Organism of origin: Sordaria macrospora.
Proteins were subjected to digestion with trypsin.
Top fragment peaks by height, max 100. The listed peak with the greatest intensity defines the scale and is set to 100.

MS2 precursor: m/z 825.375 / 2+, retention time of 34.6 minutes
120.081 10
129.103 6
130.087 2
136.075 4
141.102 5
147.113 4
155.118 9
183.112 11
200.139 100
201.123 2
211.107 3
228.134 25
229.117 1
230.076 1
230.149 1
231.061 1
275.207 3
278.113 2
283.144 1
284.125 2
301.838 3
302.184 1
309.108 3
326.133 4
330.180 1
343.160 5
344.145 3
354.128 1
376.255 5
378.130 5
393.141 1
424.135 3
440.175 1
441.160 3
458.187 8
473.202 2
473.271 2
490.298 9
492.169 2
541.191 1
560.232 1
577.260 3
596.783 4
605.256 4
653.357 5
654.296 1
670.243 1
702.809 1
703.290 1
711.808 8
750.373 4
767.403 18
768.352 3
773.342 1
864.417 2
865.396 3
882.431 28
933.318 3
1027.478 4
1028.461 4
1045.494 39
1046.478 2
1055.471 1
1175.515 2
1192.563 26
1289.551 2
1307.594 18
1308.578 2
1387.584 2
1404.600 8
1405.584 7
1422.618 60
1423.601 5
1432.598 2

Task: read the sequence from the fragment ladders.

The precursor ion (m/z 825.375, charge 2+) has a neutral mass of 1648.735 Da.

y-ion ladder, read starting at the C-terminus, from H2O plus a proton (19.018):
y1 147.113: +128.095 = K
y2 275.207: +128.094 = K
y3 376.255: +101.048 = T
y4 490.298: +114.043 = N
y5 653.357: +163.059 = Y
y6 767.403: +114.046 = N
y7 882.431: +115.028 = D
y8 1045.494: +163.063 = Y
y9 1192.563: +147.069 = F
y10 1307.594: +115.031 = D
y11 1422.618: +115.024 = D
What remains between the final y ion and the whole peptide (MH+)? 227.12 = a gap consistent with A + R, or L/I + N, or Q + V

b-ion series, N-terminus onward, starting at 1.007 (a proton):
b2 228.134: +227.127 = a gap consistent with A + R, or L/I + N, or Q + V
b3 343.160: +115.026 = D
b4 458.187: +115.027 = D
b5 605.256: +147.069 = F

These singly charged ions give only part of the sequence: (227.127 Da)DDFYDNYNTKK.

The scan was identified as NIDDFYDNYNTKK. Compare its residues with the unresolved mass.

227.127 Da is NI, whose residues add up to 227.127.
Total: 1648.737 Da calculated, 1648.735 Da from the precursor.

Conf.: 0.99
Ion assignments:
mz,ion
200.139,a2
1422.618,y11
1045.494,y8
882.431,y7
1192.563,y9
228.134,b2
1307.594,y10
767.403,y6
120.081,Imm-F
490.298,y4
458.187,b4
711.808,y11 2+
1404.600,y11-H2O
1405.584,y11-NH3
129.103,y1-H2O
343.160,b3
376.255,y3
653.357,y5
378.130,int. DDF
136.075,Imm-Y
1028.461,y8-NH3
147.113,y1
750.373,y6-NH3
596.783,y9 2+
1027.478,y8-H2O
605.256,b5
326.133,b3-NH3
865.396,y7-NH3
441.160,b4-NH3
768.352,y12 2+
211.107,b2-NH3
275.207,y2
344.145,int. IDD
577.260,a5
130.087,y1-NH3
278.113,int. NY
201.123,int. ID-CO
864.417,y7-H2O
473.271,y4-NH3
230.149,int. TK
230.076,int. DN
654.296,y10 2+
393.141,int. YDN
231.061,int. DD
440.175,b4-H2O
229.117,int. ID
702.809,y11-H2O 2+
541.191,int. DDFY